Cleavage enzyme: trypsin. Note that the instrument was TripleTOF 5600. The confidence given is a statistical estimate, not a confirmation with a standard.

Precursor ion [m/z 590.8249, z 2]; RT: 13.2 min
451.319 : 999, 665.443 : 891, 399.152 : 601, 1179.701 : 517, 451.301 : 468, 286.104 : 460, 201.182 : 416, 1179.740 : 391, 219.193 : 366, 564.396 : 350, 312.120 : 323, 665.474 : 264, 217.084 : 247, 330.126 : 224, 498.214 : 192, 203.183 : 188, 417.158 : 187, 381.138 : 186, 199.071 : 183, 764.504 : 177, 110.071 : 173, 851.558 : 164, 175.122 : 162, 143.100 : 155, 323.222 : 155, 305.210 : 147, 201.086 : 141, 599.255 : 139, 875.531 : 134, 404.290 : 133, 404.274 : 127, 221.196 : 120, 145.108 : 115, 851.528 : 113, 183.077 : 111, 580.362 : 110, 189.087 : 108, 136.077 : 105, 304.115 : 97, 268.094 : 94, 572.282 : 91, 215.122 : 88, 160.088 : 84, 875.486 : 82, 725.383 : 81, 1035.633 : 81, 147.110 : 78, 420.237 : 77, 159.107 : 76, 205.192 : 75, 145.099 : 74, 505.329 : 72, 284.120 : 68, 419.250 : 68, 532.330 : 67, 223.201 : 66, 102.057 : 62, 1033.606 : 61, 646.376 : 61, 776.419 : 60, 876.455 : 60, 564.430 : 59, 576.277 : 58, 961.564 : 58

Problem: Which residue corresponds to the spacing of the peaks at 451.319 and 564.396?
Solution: Observed difference: 113.077. Matching residue: leucine or isoleucine (L/I). Residue mass: 113.084.

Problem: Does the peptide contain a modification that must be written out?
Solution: Yes, the peptide bears acetylation on the N-terminus and an iTRAQ 8-plex tag on K8.

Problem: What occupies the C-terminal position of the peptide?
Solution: Lysine [K].

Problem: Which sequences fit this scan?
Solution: [+42.0106]-ASESVTLK[+304.2054]
Conf.: 99%
Other possibilities: n/a

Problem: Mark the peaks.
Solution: b2-H2O (183.08); b2 (201.09); tag ion (305.21); b3-H2O (312.12); b3 (330.13); b4-H2O (399.15); b4 (417.16); y1 (451.32); b5-H2O (498.21); y2 (564.40); b6-H2O (599.26); y3 (665.44); y4 (764.50); y5 (851.56)

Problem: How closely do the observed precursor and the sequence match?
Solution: The theoretical value, m/z 590.8400, yields a relative error of -25.5 ppm.